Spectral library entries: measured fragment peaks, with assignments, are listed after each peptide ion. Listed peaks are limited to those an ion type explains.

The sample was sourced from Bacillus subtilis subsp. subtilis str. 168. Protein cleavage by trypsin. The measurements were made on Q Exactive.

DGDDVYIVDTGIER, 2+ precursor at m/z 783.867
136.076 ... 24 = immonium Y
145.061 ... 3 = a2
171.112 ... 2 = internal GI
173.056 ... 13 = b2
175.119 ... 21 = y1
187.108 ... 7 = internal DV-CO
215.102 ... 6 = internal DV
249.158 ... 2 = internal YI-CO
270.071 ... 4 = b3-H2O
277.153 ... 2 = internal YI
287.134 ... 4 = y2-NH3
288.083 ... 29 = b3
304.161 ... 4 = y2
330.130 ... 4 = internal DDV
385.098 ... 9 = b4-H2O
403.109 ... 44 = b4
474.182 ... 13 = a5
474.262 ... 7 = y4
484.167 ... 5 = b5-H2O
502.176 ... 13 = b5
575.314 ... 45 = y5
665.244 ... 5 = b6
690.339 ... 20 = y6
789.407 ... 45 = y7
902.496 ... 50 = y8
1065.554 ... 100 = y9
1164.611 ... 7 = y10
How sure: 0.99

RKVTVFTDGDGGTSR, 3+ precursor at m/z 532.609
112.087 ... 10 = immonium R-NH3
120.081 ... 100 = immonium F
175.119 ... 17 = y1
403.198 ... 8 = y4-NH3
477.244 ... 21 = y5
584.393 ... 9 = b5
592.269 ... 6 = y6
649.289 ... 17 = y7
764.317 ... 11 = y8
865.361 ... 5 = y9
How sure: 0.99

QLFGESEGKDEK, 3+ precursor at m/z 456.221
102.055 ... 11 = immonium E
120.081 ... 100 = immonium F
129.102 ... 46 = y1-H2O
130.086 ... 14 = y1-NH3
147.113 ... 32 = y1
159.077 ... 9 = internal GE-CO
186.124 ... 10 = internal GK
187.072 ... 8 = internal GE
205.098 ... 7 = internal FG
214.155 ... 12 = a2
224.139 ... 10 = b2-H2O
258.145 ... 24 = y2-H2O
276.156 ... 11 = y2
391.182 ... 5 = y3
489.719 ... 7 = y9++
576.300 ... 9 = y5
792.370 ... 9 = y7
How sure: 0.99

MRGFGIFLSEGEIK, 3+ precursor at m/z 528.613
102.055 ... 3 = immonium E
120.081 ... 100 = immonium F
129.103 ... 14 = y1-H2O
130.087 ... 8 = y1-NH3
147.112 ... 16 = y1
173.129 ... 4 = internal LS-CO
187.070 ... 3 = internal EG
201.123 ... 5 = internal LS
217.081 ... 4 = internal SE
260.197 ... 17 = y2
271.121 ... 3 = b2-NH3
288.151 ... 4 = b2
403.146 ... 7 = internal SEGE
446.261 ... 9 = y4
549.261 ... 19 = b5
575.301 ... 7 = y5
634.350 ... 15 = a6
662.342 ... 68 = b6
775.422 ... 9 = y7
781.415 ... 10 = a7
809.412 ... 26 = b7
How sure: 0.99

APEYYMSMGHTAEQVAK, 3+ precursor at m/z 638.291
102.056 ... 26 = immonium E
104.053 ... 7 = immonium M
110.071 ... 51 = immonium H
129.102 ... 100 = y1-H2O
130.086 ... 26 = y1-NH3
136.076 ... 81 = immonium Y
141.102 ... 77 = a2
147.113 ... 63 = y1
169.097 ... 53 = b2
199.108 ... 50 = internal PE-CO
200.139 ... 24 = y2-H2O
218.150 ... 45 = y2
227.103 ... 80 = internal PE
265.117 ... 24 = internal EY-CO
293.112 ... 21 = internal EY
298.138 ... 21 = b3
299.138 ... 27 = internal YY-CO
327.132 ... 27 = internal YY
390.167 ... 25 = internal PEY
645.357 ... 11 = y6
746.404 ... 23 = y7
1158.556 ... 10 = y11
1289.596 ... 10 = y12
How sure: 0.99

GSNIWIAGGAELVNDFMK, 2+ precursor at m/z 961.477
101.071 ... 3 = internal AG-CO
104.054 ... 3 = immonium M
120.081 ... 22 = immonium F
129.066 ... 3 = internal AG
129.102 ... 10 = y1-H2O
130.086 ... 9 = y1-NH3
147.113 ... 16 = y1
159.092 ... 15 = immonium W
200.139 ... 15 = internal NI-CO
202.081 ... 5 = internal SN
228.134 ... 9 = internal NI
231.108 ... 5 = a3
241.093 ... 6 = b3-H2O
259.104 ... 58 = b3
272.176 ... 17 = internal IW-CO
278.153 ... 3 = y2
300.170 ... 10 = internal IW
344.193 ... 36 = a4
354.179 ... 4 = b4-H2O
372.188 ... 43 = b4
414.212 ... 4 = internal NIW
425.223 ... 8 = y3
530.270 ... 11 = a5
540.250 ... 12 = y4
541.240 ... 12 = b5-NH3
558.267 ... 29 = b5
643.352 ... 4 = a6
654.297 ... 32 = y5
671.352 ... 10 = b6
753.359 ... 14 = y6
866.438 ... 10 = y7
995.486 ... 14 = y8
1123.533 ... 5 = y10
1180.570 ... 51 = y11
1233.594 ... 4 = y12-H2O
1251.607 ... 100 = y12
1364.689 ... 29 = y13
1550.762 ... 20 = y14
How sure: 0.99